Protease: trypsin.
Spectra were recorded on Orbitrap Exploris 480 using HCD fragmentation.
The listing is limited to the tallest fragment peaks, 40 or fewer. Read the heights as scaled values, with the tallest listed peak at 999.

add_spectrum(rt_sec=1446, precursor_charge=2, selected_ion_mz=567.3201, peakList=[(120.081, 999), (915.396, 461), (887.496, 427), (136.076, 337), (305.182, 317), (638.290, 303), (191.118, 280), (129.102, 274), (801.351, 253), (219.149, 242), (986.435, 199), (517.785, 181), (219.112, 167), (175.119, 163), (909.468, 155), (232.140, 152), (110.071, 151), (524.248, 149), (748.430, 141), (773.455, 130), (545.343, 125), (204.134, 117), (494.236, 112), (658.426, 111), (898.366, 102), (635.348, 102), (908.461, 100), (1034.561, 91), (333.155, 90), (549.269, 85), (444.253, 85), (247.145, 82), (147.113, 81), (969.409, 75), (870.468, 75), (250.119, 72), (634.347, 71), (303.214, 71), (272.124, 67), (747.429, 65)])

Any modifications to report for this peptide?
The answer is no.

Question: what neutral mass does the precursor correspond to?
The value is 1132.626 Da, the product of (m/z − 1.00728) and 2.

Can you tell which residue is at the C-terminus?
R, arginine.

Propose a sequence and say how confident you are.
VFNDILEKR
Estimated probability: 99%

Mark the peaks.
120.081: immonium F, 175.119: y1, 219.149: a2, 247.145: b2, 303.214: y2, 444.253: y7^2+, 517.785: y8^2+, 545.343: y4, 658.426: y5, 773.455: y6, 870.468: y7-NH3, 887.496: y7, 1034.561: y8

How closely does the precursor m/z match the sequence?
A theoretical m/z of 567.3193 puts the error at +1.4 ppm.

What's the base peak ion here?
The ion at m/z 120.081 is immonium F, corresponding to the immonium ion of phenylalanine.